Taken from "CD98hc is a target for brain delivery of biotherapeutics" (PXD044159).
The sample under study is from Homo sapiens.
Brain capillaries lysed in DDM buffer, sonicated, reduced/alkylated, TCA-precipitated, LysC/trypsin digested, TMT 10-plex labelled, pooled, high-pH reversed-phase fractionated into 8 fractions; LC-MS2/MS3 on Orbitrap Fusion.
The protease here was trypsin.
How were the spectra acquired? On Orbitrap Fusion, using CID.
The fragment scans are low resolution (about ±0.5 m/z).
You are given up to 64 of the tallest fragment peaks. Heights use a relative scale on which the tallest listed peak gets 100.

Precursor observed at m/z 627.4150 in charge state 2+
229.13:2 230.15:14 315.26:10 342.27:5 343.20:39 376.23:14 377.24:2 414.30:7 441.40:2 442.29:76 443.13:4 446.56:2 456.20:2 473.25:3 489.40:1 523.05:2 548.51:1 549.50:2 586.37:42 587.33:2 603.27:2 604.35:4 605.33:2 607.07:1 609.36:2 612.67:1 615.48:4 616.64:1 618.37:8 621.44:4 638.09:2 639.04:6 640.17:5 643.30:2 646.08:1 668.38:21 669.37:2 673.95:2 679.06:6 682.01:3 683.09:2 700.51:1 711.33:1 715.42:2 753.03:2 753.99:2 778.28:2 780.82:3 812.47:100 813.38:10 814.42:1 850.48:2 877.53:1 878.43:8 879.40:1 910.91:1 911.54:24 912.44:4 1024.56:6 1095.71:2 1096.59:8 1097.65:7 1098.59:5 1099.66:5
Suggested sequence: [+229.1629]-IVPEPLK[+229.1629]
Probability: 99%
Elemental formula: C54[13C]8H106N10[15N]2O14 | Matched intensity: 74% | Backbone bonds with an ion: 4 of 6 | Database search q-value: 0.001 | Organism: Homo sapiens | Observed mass: 1252.815 Da
Ion assignments: 315.26 [a1+], 343.20 [b1+], 376.23 [y1+], 377.24 [y1+ M+1], 414.30 [a2+], 442.29 [b2+], 443.13 [b2+ M+1], 456.20 [y6++], 586.37 [y3+], 587.33 [y3+ M+1], 618.37 [precursor-H2O++], 668.38 [b4+], 669.37 [b4+ M+1], 812.47 [y5+], 813.38 [y5+ M+1], 878.43 [b6+], 879.40 [b6+ M+1], 911.54 [y6+], 912.44 [y6+ M+1]